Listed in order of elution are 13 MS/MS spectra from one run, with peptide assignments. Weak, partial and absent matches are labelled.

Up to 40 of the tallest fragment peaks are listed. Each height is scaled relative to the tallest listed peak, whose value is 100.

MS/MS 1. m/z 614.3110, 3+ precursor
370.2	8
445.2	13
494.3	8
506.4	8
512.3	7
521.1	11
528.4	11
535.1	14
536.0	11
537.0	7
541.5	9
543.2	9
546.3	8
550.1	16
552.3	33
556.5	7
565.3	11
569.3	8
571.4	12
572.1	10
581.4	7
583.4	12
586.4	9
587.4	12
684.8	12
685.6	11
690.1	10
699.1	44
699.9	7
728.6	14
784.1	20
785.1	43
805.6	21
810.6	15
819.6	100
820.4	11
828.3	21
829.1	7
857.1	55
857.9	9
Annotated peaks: no assignments
Interpretation: no reliable match

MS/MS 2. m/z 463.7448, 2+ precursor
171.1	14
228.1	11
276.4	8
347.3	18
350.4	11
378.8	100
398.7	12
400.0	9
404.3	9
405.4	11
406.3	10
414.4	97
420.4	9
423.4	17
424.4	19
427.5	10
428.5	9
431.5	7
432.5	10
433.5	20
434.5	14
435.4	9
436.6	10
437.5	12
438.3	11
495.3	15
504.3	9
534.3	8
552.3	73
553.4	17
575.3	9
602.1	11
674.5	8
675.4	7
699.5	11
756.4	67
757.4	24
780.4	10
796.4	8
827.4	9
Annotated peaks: b2 171.1, b3 228.1, a4 347.3, y7^2 350.4, y8^2 378.8, y9^2 414.4, y4 438.3, y5 495.3, y6-H2O 534.3, y6 552.3, y6 iso1 553.4, y7 699.5, y8 756.4, y8 iso1 757.4, b9 780.4, y9 827.4
Interpretation: VAGFGGPGHK, probability 98%
Molecular formula: C42H63N13O11
Theoretical neutral mass: 925.4770 Da
Precursor mass error: -2.1 ppm
Matched intensity: 66%
Bond coverage: 7 of 9
Order taken from the database: P7-H9

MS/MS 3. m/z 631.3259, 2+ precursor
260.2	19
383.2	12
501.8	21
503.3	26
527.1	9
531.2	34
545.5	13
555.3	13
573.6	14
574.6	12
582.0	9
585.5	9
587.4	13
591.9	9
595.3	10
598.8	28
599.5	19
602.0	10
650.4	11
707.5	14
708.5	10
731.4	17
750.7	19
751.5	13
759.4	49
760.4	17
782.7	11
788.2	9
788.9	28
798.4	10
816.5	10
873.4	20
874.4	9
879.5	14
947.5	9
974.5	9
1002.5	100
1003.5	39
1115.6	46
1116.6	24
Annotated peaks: y2 260.2, b9^2 501.8, y4 503.3, b5 531.2, y6 731.4, b7 759.4, b7 iso1 760.4, b8 873.4, b8 iso1 874.4, y8 947.5, a9 974.5, b9 1002.5, b9 iso1 1003.5, b10 1115.6, b10 iso1 1116.6
Interpretation: ASRSEVENELK, probability 80%

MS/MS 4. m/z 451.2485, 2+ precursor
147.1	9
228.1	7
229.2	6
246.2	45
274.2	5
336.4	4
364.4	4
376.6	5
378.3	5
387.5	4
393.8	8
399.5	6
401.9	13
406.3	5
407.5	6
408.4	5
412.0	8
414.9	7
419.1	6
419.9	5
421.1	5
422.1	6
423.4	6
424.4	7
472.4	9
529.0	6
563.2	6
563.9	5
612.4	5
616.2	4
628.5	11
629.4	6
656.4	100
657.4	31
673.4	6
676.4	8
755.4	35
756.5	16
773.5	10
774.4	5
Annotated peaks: y1 147.1, y2 or a2 246.2, b2 274.2, y4 472.4, y5 628.5, y5 iso1 629.4, b5 656.4, b5 iso1 657.4, b6 755.4, b6 iso1 756.5
Interpretation: SWRPEVK, probability 70%

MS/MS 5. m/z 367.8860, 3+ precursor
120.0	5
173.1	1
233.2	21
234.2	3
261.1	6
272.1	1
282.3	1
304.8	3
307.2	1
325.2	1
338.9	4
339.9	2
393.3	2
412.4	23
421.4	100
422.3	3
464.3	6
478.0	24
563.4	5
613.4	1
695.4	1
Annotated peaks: a2 233.2, b2 261.1, y7-H2O^2 412.4, y7^2 421.4, y8^2 478.0, y5 613.4
Interpretation: FIEVNRPVK, probability 90%
Molecular formula: C51H84N14O13
Theoretical neutral mass: 1100.6342 Da
Precursor mass error: +1.8 ppm
Matched intensity: 82%
Bond coverage: 3 of 8
Order taken from the database: E3-V4, N5-K9

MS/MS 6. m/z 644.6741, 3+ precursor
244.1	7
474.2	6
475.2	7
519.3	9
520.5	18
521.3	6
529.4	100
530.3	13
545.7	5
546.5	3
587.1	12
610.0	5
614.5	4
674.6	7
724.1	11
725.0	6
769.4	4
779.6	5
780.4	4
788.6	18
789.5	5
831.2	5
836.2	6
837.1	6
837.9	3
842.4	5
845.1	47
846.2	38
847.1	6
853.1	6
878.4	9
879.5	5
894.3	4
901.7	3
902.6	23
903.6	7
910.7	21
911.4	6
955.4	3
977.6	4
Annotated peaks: no assignments
Interpretation: none found

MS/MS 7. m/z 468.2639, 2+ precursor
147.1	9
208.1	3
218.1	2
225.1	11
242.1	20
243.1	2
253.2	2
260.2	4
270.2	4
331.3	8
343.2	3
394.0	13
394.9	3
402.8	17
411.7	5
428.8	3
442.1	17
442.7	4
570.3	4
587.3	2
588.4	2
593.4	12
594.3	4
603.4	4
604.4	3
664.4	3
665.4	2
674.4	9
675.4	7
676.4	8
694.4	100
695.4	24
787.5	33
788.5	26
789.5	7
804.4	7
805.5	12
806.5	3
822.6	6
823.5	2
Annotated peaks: y1 147.1, y2 218.1, b2-NH3 225.1, b2 242.1, y3 331.3, b3 343.2, y7-H2O^2 402.8, b5-H2O 587.3, y5 593.4, y5 iso1 594.3, y6-H2O 676.4, y6 694.4, y6 iso1 695.4, b7 789.5, y7-H2O 804.4, y7-NH3 805.5, y7-NH3 iso1 806.5, y7 822.6, y7 iso1 823.5
Interpretation: IQTFDIAK, probability 90%
Molecular formula: C43H70N10O13
Theoretical neutral mass: 934.5124 Da
Precursor mass error: +0.9 ppm
Matched intensity: 62%
Bond coverage: 6 of 7
Order taken from the database: F4-D5

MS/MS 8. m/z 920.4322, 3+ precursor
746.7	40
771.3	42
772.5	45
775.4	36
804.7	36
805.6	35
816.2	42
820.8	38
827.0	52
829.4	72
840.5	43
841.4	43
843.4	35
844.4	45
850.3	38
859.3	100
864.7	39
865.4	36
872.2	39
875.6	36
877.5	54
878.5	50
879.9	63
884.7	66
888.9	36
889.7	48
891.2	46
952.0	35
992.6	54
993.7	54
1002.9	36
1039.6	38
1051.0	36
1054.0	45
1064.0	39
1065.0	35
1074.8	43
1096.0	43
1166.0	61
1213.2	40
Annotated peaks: no assignments
Interpretation: unknown

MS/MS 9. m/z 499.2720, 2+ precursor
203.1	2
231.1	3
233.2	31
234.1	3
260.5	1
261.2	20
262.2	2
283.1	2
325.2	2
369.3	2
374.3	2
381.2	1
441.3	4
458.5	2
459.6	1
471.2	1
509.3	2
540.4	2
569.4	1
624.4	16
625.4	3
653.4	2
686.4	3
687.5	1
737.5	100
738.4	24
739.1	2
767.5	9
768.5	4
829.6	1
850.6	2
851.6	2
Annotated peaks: a2 233.2, b2 261.2, b3 374.3, y4 509.3, y5 624.4, y5 iso1 625.4, y6 737.5, y6 iso1 738.4, y7 850.6
Interpretation: FILDQFSK, probability 99%
Molecular formula: C48H72N10O13
Theoretical neutral mass: 996.5280 Da
Precursor mass error: +1.4 ppm
Matched intensity: 79%
Bond coverage: 4 of 7
Order taken from the database: Q5-K8

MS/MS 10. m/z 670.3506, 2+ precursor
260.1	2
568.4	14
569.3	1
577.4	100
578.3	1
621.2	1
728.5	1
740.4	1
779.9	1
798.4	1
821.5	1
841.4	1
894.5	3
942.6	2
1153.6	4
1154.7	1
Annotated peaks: y10-H2O^2 568.4, y10^2 577.4, b8 894.5, y10 1153.6, y10 iso1 1154.7
Interpretation: SVPNTTFFADIK, probability 95%
Molecular formula: C62H94N14O19
Theoretical neutral mass: 1338.6820 Da
Precursor mass error: +3.5 ppm
Matched intensity: 89%
Bond coverage: 2 of 11
Order taken from the database: S1-V2, P3-F8, A9-K12

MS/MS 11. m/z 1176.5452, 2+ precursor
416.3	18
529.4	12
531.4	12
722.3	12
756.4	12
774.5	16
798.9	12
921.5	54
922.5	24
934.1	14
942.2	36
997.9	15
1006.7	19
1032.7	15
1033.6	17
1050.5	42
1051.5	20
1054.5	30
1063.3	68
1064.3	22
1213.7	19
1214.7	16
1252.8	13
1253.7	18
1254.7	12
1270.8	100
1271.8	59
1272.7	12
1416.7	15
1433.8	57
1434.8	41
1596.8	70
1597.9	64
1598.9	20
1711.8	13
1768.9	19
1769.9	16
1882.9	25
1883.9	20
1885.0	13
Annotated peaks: y3 416.3, y4 531.4, b7 756.4, y6 774.5, y12^2 798.9, y7 921.5, y7 iso1 922.5, y15^2 942.2, y16^2 1006.7, y8-H2O 1032.7, y8-NH3 1033.6, y8 1050.5, y8 iso1 1051.5, y17^2 1063.3, y9 1213.7, y9 iso1 1214.7, y10-H2O 1252.8, y10-NH3 1253.7, y10-NH3 iso1 1254.7, y10 1270.8, y10 iso1 1271.8, y11-NH3 1416.7, y11 1433.8, y11 iso1 1434.8, y12 1596.8, y12 iso1 1597.9, y13 1711.8, y14 1768.9, y14 iso1 1769.9, y15 1882.9, y15 iso1 1883.9
Interpretation: NILENGDYYGYEFNEDRLK, probability 99%
Molecular formula: C105H150N26O36
Theoretical neutral mass: 2351.0706 Da
Precursor mass error: +2.2 ppm
Matched intensity: 86%
Bond coverage: 14 of 18
Order taken from the database: N1-I2, N14-E15, R17-K19

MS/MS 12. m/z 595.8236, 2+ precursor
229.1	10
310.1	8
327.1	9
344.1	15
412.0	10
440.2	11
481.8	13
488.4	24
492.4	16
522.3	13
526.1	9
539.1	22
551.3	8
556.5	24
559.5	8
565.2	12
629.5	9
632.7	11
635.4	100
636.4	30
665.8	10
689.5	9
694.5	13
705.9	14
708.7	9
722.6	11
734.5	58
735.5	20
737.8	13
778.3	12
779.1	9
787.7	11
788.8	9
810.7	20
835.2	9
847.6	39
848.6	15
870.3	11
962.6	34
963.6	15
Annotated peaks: b2 229.1, b3-NH3 327.1, b3 344.1, b4-NH3 440.2, y8^2 481.8, y4 488.4, y9^2 539.1, y5 635.4, y5 iso1 636.4, y6 734.5, y6 iso1 735.5, y7 847.6, y7 iso1 848.6, y8 962.6, y8 iso1 963.6
Interpretation: NNDLVFDILK, probability 95%
Molecular formula: C54H87N13O17
Theoretical neutral mass: 1189.6343 Da
Precursor mass error: -1.4 ppm
Matched intensity: 59%
Bond coverage: 6 of 9
Order taken from the database: D7-K10

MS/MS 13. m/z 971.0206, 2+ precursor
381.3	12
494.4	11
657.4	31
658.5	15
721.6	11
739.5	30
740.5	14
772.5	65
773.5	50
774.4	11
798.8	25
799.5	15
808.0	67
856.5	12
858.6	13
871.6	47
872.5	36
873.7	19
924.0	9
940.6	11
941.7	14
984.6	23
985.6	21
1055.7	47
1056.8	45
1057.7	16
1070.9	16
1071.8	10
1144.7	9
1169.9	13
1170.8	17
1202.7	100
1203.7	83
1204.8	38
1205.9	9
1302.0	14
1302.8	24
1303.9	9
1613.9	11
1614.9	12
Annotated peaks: no assignments
Interpretation: unidentified

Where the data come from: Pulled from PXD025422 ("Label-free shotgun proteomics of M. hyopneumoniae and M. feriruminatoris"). The study covers Mesomycoplasma hyopneumoniae 232 and Mycoplasma feriruminatoris. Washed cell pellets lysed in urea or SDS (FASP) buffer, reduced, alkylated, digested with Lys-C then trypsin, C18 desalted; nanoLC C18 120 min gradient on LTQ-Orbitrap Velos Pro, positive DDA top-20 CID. Experimental condition: strain: 232; material: cells; medium: Hayflick medium without glucose with 0.5% sodium pyruvate; time: 48 h growth. Proteins were proteolysed with trypsin. Fragmentation was carried out by CID, with LTQ Orbitrap Velos as the instrument. Expect fragment mass errors of up to 0.5 m/z.